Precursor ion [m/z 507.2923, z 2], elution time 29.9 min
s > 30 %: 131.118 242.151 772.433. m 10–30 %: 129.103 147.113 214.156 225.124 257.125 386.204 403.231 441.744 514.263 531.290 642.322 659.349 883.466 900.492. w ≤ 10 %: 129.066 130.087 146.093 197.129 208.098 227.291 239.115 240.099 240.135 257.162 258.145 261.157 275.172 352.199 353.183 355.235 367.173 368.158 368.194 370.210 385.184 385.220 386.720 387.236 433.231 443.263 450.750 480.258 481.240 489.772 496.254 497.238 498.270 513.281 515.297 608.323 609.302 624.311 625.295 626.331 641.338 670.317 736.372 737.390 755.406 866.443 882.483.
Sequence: IQLQQQQK [50%]; or LQLQQQQK [50%]
Assignments (first sequence): y(6) at 772.433, b(2) at 242.151, b(2)-17 at 225.124, y(7)-17 at 883.466, y(5) at 659.349, y(4) at 531.290, y(5)-17 at 642.322, y(4)-17 at 514.263, y(7) at 900.492, int. QQ at 257.125, y(1)-18 at 129.103, y(3)-17 at 386.204, a(2) at 214.156, y(1) at 147.113, y(3) at 403.231, y(3)-18 at 385.220, int. QLQ at 370.210, y(2)-17 at 258.145, y(6)-17 at 755.406, y(4)-18 at 513.281, y(2) at 275.172, int. QLQQ at 498.270, int. QQQ at 385.184, y(1)-17 at 130.087, y(2)-18 at 257.162, b(3) at 355.235, y(6)^2 at 386.720, y(7)^2 at 450.750

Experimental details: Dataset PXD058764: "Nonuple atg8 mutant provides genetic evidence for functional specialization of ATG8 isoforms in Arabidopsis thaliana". Sample origin: Arabidopsis thaliana. Sample details: strain: Col-0; material: seedlings, 7-day-old; extract: streptavidin pull-down of biotinylated proteins, on-bead trypsin digest. For digestion, trypsin was used. MS2 spectra: HCD, acquired on Orbitrap Exploris 480.